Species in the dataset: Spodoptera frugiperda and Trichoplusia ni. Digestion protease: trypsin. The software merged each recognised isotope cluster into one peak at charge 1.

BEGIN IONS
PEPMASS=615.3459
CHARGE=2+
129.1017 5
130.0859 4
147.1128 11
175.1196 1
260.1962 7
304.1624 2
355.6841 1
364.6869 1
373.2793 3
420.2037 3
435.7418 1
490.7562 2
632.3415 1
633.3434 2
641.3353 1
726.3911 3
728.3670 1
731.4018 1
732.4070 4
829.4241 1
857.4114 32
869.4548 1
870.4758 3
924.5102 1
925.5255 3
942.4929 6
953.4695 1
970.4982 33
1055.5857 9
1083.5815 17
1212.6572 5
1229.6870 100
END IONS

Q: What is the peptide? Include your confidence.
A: RLEQNSELIK
ID confidence: firm, 99%
Other contenders: none

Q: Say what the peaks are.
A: 129.10 [y1-H2O] | 130.09 [y1-NH3] | 147.11 [y1] | 260.20 [y2] | 355.68 [b6-H2O²⁺] | 364.69 [b6²⁺] | 373.28 [y3] | 420.20 [b7-H2O²⁺] | 641.34 [b5] | 728.37 [b6] | 857.41 [b7] | 942.49 [y8-H2O] | 953.47 [b8-NH3] | 970.50 [b8] | 1055.59 [y9-H2O] | 1083.58 [b9] | 1229.69 [prec]

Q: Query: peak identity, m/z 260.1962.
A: What appears at m/z 260.1962 is y2, namely the last 2 residues (IK), charge 1+.

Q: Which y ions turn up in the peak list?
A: y1, y2 and y3.

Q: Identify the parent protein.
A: Uncharacterized protein LOC113504100 isoform X1 (LOC113504100, A0A7E5WPC8, Trichoplusia ni), residues 612 to 621.